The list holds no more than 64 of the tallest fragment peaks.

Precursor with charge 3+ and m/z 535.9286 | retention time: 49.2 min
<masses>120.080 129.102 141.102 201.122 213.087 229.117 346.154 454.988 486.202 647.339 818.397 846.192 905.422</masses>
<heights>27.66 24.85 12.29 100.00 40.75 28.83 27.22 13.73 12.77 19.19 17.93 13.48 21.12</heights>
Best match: DIPDLFSGNNSADLK
Probability correct: 0.90
PTMs: none
Molecular formula: C69H108N18O26
Theoretical neutral mass: 1604.7682 Da
Precursor error: -2.6 ppm
Matched intensity: 78%
Backbone bonds with an ion: 4 of 14
Protein's organism: Caenorhabditis elegans
Observed mass: 1604.764 Da
Marked peaks:
120.080 → immonium F
129.102 → y1-H2O
201.122 → a2
213.087 → internal PD
229.117 → b2
647.339 → y6
818.397 → y8
905.422 → y9

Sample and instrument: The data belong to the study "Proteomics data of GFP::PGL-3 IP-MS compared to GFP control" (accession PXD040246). The sample was sourced from Caenorhabditis elegans. Conditions of this sample: material: embryos; treatment: heat stress (26 °C); extract: GFP-Trap immunoprecipitation. Digestion of the proteins employed trypsin. Instrument: Orbitrap Exploris 480 (fragmentation by HCD).